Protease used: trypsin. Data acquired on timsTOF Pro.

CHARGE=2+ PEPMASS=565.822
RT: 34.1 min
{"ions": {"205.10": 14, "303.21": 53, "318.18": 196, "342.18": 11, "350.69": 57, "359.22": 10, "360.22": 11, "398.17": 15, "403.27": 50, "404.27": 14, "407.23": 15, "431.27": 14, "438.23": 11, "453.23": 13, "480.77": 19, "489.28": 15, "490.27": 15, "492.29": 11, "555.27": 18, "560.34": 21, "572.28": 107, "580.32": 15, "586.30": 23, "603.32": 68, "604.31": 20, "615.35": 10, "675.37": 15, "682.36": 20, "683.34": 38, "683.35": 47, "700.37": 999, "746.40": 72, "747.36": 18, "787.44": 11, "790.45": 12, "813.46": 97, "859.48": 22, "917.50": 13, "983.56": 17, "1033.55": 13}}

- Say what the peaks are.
  205.10 [b(2)]; 303.21 [y(2)]; 318.18 [b(3)]; 342.18 [y(6)-NH3^2]; 350.69 [y(6)^2]; 398.17 [internal PNAD]; 403.27 [a(4)]; 407.23 [y(7)^2]; 431.27 [b(4)]; 489.28 [y(4)]; 492.29 [y(9)^2]; 586.30 [y(5)-NH3]; 603.32 [y(5)]; 682.36 [y(6)-H2O]; 683.35 [y(6)-NH3]; 700.37 [y(6)]; 813.46 [y(7)]; 983.56 [y(9)]

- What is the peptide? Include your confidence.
  FGLIPNADRK (prob. 99%)

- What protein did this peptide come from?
  FimB/Mfa2 family fimbrial subunit (CE91St7_02460, A0AA37NHA8), residues 227 to 236 (other genes whose proteins hold it: 3).

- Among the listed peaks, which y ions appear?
  y2, y4, y5, y6, y7 and y9.

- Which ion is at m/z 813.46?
  For m/z 813.46, the assignment is y(7): the last 7 residues (IPNADRK), charge 1+.

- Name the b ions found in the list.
  b2, b3 and b4.